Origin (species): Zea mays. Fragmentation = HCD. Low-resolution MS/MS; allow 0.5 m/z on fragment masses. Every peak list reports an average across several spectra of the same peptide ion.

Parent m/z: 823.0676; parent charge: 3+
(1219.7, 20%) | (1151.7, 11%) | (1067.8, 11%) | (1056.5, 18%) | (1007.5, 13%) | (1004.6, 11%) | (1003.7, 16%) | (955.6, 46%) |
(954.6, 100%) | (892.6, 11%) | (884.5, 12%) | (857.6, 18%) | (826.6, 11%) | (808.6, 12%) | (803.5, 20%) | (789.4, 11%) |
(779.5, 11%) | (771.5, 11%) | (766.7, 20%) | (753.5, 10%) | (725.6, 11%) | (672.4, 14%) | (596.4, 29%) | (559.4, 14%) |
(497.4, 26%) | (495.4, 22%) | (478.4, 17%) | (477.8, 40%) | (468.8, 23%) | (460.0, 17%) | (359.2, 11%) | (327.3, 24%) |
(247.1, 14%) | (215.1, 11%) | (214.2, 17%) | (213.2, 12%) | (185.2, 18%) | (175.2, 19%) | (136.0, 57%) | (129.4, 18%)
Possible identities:
  ETPNM[+15.9949]EAIYTAYIPPC[+57.0215]LKPDK (good)
Molecular formula: C110H171N25O35S2 | Order not fixed by the main ion series: E1-A7, I8-Y12, P15-K18, P19-K21
Ion assignments:
(1219.7, 20%) unassigned | (1151.7, 11%) unassigned | (1067.8, 11%) y9 | (1056.5, 18%) unassigned | (1007.5, 13%) unassigned | (1004.6, 11%) unassigned | (1003.7, 16%) unassigned | (955.6, 46%) y8+i |
(954.6, 100%) y8 | (892.6, 11%) unassigned | (884.5, 12%) b8-H2O | (857.6, 18%) y7 | (826.6, 11%) unassigned | (808.6, 12%) unassigned | (803.5, 20%) unassigned | (789.4, 11%) b7 |
(779.5, 11%) unassigned | (771.5, 11%) unassigned | (766.7, 20%) unassigned | (753.5, 10%) unassigned | (725.6, 11%) unassigned | (672.4, 14%) unassigned | (596.4, 29%) unassigned | (559.4, 14%) unassigned |
(497.4, 26%) unassigned | (495.4, 22%) unassigned | (478.4, 17%) unassigned | (477.8, 40%) y8^2 | (468.8, 23%) unassigned | (460.0, 17%) unassigned | (359.2, 11%) y3 | (327.3, 24%) unassigned |
(247.1, 14%) unassigned | (215.1, 11%) unassigned | (214.2, 17%) unassigned | (213.2, 12%) b2-H2O | (185.2, 18%) unassigned | (175.2, 19%) unassigned | (136.0, 57%) imm. Y | (129.4, 18%) unassigned